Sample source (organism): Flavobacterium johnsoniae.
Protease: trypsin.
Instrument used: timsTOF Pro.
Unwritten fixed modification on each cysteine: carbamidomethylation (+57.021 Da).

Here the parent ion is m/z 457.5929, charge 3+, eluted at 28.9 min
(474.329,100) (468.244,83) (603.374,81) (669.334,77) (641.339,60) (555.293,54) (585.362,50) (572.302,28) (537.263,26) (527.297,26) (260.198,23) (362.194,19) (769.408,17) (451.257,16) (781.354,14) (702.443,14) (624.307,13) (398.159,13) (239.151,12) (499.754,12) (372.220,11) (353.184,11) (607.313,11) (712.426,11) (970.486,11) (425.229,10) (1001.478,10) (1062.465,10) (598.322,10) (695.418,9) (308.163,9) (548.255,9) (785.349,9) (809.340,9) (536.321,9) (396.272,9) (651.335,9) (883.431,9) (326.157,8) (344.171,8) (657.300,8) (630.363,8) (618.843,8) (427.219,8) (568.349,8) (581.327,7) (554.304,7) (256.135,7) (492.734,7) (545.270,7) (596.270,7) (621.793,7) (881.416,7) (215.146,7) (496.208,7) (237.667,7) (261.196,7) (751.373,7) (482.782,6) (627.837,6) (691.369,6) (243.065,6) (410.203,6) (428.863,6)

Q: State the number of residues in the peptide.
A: Number of residues: 12.

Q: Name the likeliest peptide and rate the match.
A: VRPDSNVETLLK (very high, 99%)

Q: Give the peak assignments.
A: {"474.329": "y4+", "603.374": "y5+", "669.334": "b6+", "641.339": "a6+", "555.293": "b5+", "585.362": "y5-H2O+", "527.297": "a5+", "260.198": "y2+", "702.443": "y6+", "239.151": "b2-NH3+", "499.754": "b9++", "237.667": "y4++", "751.373": "b7-NH3+", "627.837": "y11-NH3++"}

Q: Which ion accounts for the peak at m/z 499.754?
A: The identity of the m/z 499.754 peak is b9++: the first 9 residues (VRPDSNVET), charge 2+.

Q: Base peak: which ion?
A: Assignment for m/z 474.329: y4+, i.e. the last 4 residues (TLLK), charge 1+.